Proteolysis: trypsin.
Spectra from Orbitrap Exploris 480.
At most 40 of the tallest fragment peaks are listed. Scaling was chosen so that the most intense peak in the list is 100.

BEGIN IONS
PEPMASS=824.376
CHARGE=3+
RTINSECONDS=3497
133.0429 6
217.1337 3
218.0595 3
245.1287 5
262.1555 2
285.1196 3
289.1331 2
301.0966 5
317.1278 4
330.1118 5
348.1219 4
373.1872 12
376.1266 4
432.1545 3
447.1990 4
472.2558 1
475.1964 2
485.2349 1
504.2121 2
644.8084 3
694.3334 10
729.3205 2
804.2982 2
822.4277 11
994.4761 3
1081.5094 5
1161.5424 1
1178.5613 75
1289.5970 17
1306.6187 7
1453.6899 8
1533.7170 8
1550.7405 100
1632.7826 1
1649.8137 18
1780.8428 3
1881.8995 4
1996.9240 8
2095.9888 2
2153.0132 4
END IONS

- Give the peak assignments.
  y5 (694.3334) | y6 (822.4277) | y8 (994.4761) | y9 (1081.5094) | y10 (1178.5613) | y11 (1306.6187) | y12 (1453.6899) | y13 (1550.7405) | y14 (1649.8137) | y15 (1780.8428) | y16 (1881.8995) | y17 (1996.9240) | y18 (2095.9888) | y19 (2153.0132) | b4 (376.1266) | b5 (475.1964) | y10-NH3 (1161.5424) | y11-NH3 (1289.5970) | y11-H2O++ (644.8084) | y13-NH3 (1533.7170) | y14-NH3 (1632.7826) | b3-H2O (301.0966) | b8-H2O (804.2982) | a5 (447.1990) | int. PF-CO (217.1337) | int. C[+57.0215]G (218.0595) | int. PF (245.1287) | int. C[+57.0215]GV (317.1278) | int. DTM-H2O (330.1118) | int. DTM (348.1219) | int. PFQ (373.1872) | int. C[+57.0215]GVD (432.1545) | int. VPFQ (472.2558) | int. PSGDK (485.2349) | immonium C(cam) (133.0429)

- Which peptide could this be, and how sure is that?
  ASC[+57.0215]GVDTMVPFQPSGDKPVYC[+57.0215]R
Confidence: near certain

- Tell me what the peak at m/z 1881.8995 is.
  m/z 1881.8995 is labelled y16, which refers to the last 16 residues (TMVPFQPSGDKPVYCR), charge 1+.

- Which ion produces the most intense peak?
  The ion y13 accounts for m/z 1550.7405: the last 13 residues (PFQPSGDKPVYCR), charge 1+.